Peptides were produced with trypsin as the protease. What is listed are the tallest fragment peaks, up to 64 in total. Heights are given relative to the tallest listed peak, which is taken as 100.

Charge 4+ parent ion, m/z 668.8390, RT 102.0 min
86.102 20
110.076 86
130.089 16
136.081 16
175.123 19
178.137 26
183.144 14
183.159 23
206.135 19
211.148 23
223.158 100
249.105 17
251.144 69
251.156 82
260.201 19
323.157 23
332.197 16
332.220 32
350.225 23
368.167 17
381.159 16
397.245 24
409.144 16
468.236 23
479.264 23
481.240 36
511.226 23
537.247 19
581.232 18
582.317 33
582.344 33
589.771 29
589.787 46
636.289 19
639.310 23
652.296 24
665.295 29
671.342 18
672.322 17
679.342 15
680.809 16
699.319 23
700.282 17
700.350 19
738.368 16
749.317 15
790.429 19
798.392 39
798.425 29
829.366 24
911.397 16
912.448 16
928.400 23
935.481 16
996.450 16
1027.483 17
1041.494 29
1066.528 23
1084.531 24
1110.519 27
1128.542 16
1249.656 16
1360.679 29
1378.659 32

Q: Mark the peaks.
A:
ion	m/z
y2	260.201
y5	582.344
y8	912.448
y10	1084.531
b2	251.156
b3	350.225
b4	479.264
b7	798.425
b8	935.481
b8^2	468.236
b10^2	589.787
b11^2	639.310
b12	1378.659
b13^2	738.368
y1-NH3	130.089
y6-H2O	679.342
y10-H2O	1066.528
b12-H2O	1360.679
a2	223.158

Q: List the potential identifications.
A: HLVEYGVHQDVTPIATNTDGQHLK
Conf.: 99%
Other candidates: none

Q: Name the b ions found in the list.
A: b2, b3, b4, b7, b8, b10, b11, b12 and b13.

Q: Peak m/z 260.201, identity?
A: Ion y2 is the peak at m/z 260.201: the last 2 residues (LK), charge 1+.

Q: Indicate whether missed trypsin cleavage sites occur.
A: No site was missed.

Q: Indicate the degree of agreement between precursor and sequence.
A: A theoretical m/z of 668.8411 puts the error at -3.2 ppm.